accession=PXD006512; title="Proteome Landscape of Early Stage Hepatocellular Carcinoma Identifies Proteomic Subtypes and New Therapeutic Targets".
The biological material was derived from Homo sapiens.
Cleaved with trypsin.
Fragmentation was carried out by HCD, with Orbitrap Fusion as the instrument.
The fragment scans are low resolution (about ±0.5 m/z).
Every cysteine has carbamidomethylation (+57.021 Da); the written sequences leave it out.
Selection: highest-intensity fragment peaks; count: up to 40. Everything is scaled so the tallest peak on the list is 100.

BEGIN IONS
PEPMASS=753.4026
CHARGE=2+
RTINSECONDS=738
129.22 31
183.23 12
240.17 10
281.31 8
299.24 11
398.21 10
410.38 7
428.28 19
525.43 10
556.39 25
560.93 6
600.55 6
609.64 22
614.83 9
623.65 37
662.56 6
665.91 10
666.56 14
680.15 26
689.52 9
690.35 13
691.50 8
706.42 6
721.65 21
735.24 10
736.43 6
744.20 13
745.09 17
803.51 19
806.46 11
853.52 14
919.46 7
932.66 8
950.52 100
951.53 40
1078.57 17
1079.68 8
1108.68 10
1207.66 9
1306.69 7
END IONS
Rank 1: KAVEKPPQTEHIE
Certainty: 99%
Modifications: none; Matched intensity: 62%; Cleavages seen: 9 of 12; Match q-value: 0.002; Organism: Homo sapiens; Specificity: one end was not made by the enzyme; Stretches of unproven order: P7-E10
Labelled peaks:
398.21,y3 +HIE
853.52,y7
950.52,y8 +P
1078.57,y9 +K
1207.66,y10 +E
1306.69,y11 +V
689.52,y12++ +A
299.24,b3 +KAV
428.28,b4 +E
556.39,b5 +K
1108.68,b10
623.65,b11++ +H
680.15,b12++ +I
932.66,y8-H2O
183.23,b2-NH3
281.31,b3-H2O
410.38,b4-H2O
744.20,precursor-H2O++
951.53,y8 M+1
1079.68,y9 M+1